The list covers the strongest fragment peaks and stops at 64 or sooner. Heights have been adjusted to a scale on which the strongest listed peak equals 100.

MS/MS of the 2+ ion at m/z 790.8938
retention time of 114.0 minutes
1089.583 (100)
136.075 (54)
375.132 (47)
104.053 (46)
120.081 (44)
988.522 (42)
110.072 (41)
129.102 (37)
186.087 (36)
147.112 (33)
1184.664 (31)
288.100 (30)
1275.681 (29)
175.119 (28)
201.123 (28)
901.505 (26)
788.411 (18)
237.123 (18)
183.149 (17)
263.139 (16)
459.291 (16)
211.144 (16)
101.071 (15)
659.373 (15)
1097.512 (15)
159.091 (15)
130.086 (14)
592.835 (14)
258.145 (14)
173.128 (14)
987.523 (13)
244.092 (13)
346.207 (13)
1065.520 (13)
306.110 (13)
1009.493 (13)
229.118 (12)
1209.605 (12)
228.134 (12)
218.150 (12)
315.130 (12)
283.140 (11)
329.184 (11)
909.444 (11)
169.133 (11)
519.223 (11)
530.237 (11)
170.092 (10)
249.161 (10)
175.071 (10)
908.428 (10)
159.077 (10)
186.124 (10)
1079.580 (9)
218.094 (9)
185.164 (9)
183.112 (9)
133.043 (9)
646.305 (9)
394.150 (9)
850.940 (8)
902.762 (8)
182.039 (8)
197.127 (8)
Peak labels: [(147.11, "y1"), (218.15, "y2"), (346.21, "y3"), (459.29, "y4"), (659.37, "y6"), (788.41, "y7"), (901.51, "y8"), (988.52, "y9"), (1089.58, "y10"), (1275.68, "y12"), (175.07, "b2"), (306.11, "b3"), (129.10, "y1-H2O"), (130.09, "y1-NH3"), (201.12, "y2-NH3"), (329.18, "y3-NH3"), (288.10, "b3-H2O"), (375.13, "b4-H2O"), (101.07, "Q immonium"), (104.05, "M immonium")]
Peptide call: SSMSVTSLEAELQAK
How sure: 99%
Other possibilities: none found
Share of listed intensity explained: 45%; Backbone bonds with an ion: 11 of 14; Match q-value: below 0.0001; Protein match: Sideroflexin-1 (SFXN1, Q9H9B4); Protein positions: 291-305; Organism: Homo sapiens; Order not shown by the fragments: S4-V5, A10-E11

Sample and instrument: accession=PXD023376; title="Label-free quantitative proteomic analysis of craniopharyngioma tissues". The origin of the sample is Homo sapiens. Frozen tumor tissue digested with trypsin; label-free nanoLC-MS/MS on Ultimate 3000 RSLC with EASY-Spray C18 50 cm column coupled to Q Exactive Plus, data-dependent top-15 HCD acquisition. Recorded for this sample: material: tumor tissue; clinical group: papillary craniopharyngioma. The proteins were cleaved with trypsin. The instrument was Q Exactive Plus, and the fragmentation method was HCD.